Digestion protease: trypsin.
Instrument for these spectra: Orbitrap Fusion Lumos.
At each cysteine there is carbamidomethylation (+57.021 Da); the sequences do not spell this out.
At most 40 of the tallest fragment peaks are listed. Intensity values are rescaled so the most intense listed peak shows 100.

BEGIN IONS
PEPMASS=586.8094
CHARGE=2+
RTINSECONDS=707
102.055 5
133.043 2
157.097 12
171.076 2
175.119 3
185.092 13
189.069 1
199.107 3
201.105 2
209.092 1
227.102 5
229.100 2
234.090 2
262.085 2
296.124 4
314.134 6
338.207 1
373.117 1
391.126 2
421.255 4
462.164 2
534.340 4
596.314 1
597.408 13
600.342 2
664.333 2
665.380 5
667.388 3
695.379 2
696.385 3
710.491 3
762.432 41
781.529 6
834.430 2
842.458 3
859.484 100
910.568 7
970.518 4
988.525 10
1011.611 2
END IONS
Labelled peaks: 175.119 y1 | 421.255 y3 | 534.340 y4 | 665.380 y5 | 762.432 y6 | 859.484 y7 | 988.525 y8 | 185.092 b2 | 314.134 b3 | 842.458 y7-NH3 | 970.518 y8-H2O | 296.124 b3-H2O | 157.097 a2 | 199.107 int. PE-CO | 201.105 int. PM-CO | 209.092 int. PE-H2O | 227.102 int. PE | 229.100 int. PM | 102.055 imm(E)
ID: SPEPPMLFVR 0.99
PTMs: none
Precursor mass error: -1.5 ppm
Matched intensity: 79%
Bonds covered: 7 of 9
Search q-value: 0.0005